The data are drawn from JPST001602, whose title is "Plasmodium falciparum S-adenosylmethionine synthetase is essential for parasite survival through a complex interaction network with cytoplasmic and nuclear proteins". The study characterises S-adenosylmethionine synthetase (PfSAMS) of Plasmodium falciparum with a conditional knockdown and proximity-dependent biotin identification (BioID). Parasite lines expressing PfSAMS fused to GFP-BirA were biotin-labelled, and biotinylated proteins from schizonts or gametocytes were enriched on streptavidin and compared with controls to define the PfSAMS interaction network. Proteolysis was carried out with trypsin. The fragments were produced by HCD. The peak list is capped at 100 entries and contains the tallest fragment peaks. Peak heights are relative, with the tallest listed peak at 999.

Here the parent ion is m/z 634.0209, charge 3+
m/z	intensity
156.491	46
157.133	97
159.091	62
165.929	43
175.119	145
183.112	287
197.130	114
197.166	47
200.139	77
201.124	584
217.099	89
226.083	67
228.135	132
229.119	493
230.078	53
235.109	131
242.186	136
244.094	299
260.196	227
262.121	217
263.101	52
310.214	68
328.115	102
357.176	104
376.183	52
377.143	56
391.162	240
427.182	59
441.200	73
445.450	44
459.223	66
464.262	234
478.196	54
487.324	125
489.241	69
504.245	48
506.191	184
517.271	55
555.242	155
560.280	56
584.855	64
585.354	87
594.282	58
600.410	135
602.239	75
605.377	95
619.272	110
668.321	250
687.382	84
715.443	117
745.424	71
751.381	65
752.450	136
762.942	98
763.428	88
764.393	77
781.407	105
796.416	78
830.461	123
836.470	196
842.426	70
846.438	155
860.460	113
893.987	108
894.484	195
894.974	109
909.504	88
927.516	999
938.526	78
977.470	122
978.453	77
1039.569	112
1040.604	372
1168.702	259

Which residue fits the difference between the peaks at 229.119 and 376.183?
gap=147.064; residue=phenylalanine (F); residue mass=147.068

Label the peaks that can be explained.
int(IN-CO) = 200.14 | a2+ = 201.12 | int(NE-H2O) = 226.08 | int(IN) = 228.14 | b2+ = 229.12 | int(DF-CO) = 235.11 | y2-H2O+ = 242.19 | int(NE) = 244.09 | y2+ = 260.20 | int(FN) = 262.12 | int(DF) = 263.10 | int(PDD) = 328.12 | int(NEI) = 357.18 | b3+ = 376.18 | int(FNE) = 391.16 | int(LPDD) = 441.20 | y8++ = 464.26 | y4+ = 487.32 | int(FNEI) = 504.25 | int(DFNE) = 506.19 | int(PDDIN) = 555.24 | y10++ = 584.86 | y10++ 13C = 585.35 | y5+ = 600.41 | b5-NH3+ = 602.24 | b5+ = 619.27 | y6+ = 715.44 | y13++ = 762.94 | b13++ = 764.39 | y7+ = 830.46 | y14++ = 836.47 | b7-H2O+ = 842.43 | b7+ = 860.46 | y15++ = 893.99 | y15++ 13C = 894.48 | y8-H2O+ = 909.50 | y8+ = 927.52 | y9+ = 1040.60 | y10+ = 1168.70

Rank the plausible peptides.
LDFNEIKLPDDINILK (confidence 99%)